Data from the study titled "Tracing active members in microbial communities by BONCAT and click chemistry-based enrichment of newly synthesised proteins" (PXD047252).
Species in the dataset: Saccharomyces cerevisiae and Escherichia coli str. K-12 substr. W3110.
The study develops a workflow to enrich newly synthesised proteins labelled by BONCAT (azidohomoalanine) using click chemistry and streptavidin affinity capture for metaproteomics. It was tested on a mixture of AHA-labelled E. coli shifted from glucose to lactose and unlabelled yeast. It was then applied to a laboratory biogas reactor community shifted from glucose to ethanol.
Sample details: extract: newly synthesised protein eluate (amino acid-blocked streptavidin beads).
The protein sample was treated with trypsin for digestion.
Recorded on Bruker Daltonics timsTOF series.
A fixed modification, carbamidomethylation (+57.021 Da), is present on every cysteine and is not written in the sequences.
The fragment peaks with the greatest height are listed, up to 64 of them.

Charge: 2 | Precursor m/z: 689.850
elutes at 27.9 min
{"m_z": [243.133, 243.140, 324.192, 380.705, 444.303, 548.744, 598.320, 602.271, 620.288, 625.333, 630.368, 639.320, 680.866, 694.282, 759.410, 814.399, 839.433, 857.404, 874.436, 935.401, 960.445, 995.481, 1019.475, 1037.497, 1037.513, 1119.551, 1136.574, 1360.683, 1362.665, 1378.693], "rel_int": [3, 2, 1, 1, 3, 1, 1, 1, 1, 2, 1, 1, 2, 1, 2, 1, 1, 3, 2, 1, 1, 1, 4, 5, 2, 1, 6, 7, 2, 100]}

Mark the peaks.
p at 1378.693, y9 at 1136.574, y8 at 1037.497, y8-H2O at 1019.475, y7-NH3 at 857.404, b2 at 243.133, y3 at 444.303, y6 at 759.410, y7 at 874.436, y10++ at 625.333, y5 at 630.368, b5 at 620.288, b8 at 935.401, y9-NH3 at 1119.551, b3-H2O at 324.192, b5-H2O at 602.271

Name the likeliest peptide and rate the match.
EIVYDEADLRR
Chance of being right: 99%